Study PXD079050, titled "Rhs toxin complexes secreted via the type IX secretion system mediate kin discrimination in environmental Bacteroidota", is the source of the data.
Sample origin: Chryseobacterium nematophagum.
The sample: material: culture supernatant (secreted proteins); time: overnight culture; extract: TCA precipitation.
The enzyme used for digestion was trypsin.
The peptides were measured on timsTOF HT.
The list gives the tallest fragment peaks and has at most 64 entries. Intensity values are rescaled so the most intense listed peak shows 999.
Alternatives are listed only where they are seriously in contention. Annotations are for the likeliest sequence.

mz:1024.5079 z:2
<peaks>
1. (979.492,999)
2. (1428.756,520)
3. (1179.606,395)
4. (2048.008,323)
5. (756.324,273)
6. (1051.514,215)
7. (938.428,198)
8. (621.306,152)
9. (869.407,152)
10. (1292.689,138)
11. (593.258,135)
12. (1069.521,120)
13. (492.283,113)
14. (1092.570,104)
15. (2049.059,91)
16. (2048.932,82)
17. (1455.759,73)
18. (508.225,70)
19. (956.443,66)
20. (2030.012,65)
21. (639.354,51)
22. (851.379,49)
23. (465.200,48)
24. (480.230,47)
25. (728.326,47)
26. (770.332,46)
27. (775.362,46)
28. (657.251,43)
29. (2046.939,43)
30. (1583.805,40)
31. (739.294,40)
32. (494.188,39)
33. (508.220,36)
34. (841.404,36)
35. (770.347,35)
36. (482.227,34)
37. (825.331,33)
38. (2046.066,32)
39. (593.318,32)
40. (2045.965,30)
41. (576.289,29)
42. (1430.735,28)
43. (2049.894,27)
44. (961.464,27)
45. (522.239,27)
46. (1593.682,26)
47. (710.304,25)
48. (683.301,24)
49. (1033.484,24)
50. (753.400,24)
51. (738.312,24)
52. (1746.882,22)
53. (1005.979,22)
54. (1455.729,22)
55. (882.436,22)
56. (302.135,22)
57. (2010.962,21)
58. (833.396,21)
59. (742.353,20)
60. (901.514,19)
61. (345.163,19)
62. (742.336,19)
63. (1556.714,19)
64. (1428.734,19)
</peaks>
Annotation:
- y4, 492.283
- y5 +F, 639.354
- y6 +N, 753.400
- y7 +E, 882.436
- y8 +P, 979.492
- y9 +I, 1092.570
- y10 +S, 1179.606
- y11 +I, 1292.689
- y12 +Y, 1455.759
- y13 +Q, 1583.805
- y14 +Y, 1746.882
- b3 +VSD, 302.135
- b4 +Y, 465.200
- b5 +Q, 593.258
- b6 +Y, 756.324
- b7 +I, 869.407
- b8 +S, 956.443
- b9 +I, 1069.521
- b13, 1556.714
- b6-18, 738.312
- b6-17, 739.294
- b8-18, 938.428
- b9-18, 1051.514
- a6, 728.326
- parent, 2048.008
- internal-SDYQ, 494.188
Shortlist:
  VSDYQYISIPENFPTFK: near certain
Modifications: none
Chemical formula: C97H138N20O29
Calculated mass: 2046.9939 Da
Matched intensity: 66%
Bonds covered: 11 of 16
Order not shown by the fragments: V1-D3, P14-K17
Likely co-fragmented peptide: MVNYIPIEGMVSQNVLNK, 2+, precursor 1025.02. Ions: b3 345.163, b4 508.225, b5 621.306, y8 901.514, y13 1428.756